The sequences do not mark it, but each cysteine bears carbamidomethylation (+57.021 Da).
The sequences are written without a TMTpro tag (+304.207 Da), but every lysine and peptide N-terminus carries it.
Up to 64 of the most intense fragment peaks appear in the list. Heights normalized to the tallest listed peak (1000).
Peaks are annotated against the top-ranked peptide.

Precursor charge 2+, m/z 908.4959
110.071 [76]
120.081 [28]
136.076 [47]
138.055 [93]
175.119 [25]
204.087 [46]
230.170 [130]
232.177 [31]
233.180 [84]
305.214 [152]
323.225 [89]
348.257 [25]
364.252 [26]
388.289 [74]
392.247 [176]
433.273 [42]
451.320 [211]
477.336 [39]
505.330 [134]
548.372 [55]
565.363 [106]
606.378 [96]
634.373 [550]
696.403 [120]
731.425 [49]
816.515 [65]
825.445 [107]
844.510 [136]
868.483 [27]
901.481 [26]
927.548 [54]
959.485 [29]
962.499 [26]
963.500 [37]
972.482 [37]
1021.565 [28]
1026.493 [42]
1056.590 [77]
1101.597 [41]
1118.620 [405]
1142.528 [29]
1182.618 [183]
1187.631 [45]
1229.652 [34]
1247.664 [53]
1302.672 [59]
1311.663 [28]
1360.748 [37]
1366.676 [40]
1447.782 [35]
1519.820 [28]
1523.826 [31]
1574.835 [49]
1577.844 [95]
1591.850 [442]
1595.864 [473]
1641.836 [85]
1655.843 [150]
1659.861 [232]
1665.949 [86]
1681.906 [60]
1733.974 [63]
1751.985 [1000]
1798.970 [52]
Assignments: b3 = 634.37 | y7-CH4SO = 1118.62 | y1 = 451.32 | y7 = 1182.62 | b1 = 392.25 | intact tag = 305.21 | b5 = 844.51 | b2 = 505.33 | y3 = 696.40 | y4 = 825.45 | y2 = 565.36 | a3 = 606.38 | b7-CH4SO = 1056.59 | a5 = 816.52 | b6-CH4SO = 927.55 | y8-CH4SO = 1247.66 | b4 = 731.43 | b8-CH4SO = 1187.63 | a2 = 477.34 | y5 = 972.48 | y9-CH4SO = 1360.75 | y8 = 1311.66 | y6-CH4SO = 1021.57 | a1 = 364.25
Sequences that fit:
  SLEPLM(ox)EMNK (secure)
PTMs: oxidation on M6 | Molecular formula: C66[13C]14H136N14[15N]4O24S2 | Calculated monoisotopic mass: 1814.9767 Da | Mass error: +0.3 ppm | Share of listed intensity explained: 41% | Source protein: Disks large homolog 2 (Dlg2, Q63622) | Taxon: Rattus norvegicus | Neutral mass: 1814.977 Da

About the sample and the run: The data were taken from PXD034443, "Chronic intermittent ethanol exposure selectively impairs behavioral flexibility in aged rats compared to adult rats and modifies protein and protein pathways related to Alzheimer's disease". organism=Rattus norvegicus. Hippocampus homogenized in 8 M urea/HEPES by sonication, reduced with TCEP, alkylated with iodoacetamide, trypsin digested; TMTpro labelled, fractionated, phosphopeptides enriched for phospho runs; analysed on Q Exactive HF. Proteolysis: trypsin. Tandem mass spectra were obtained on Q Exactive HF.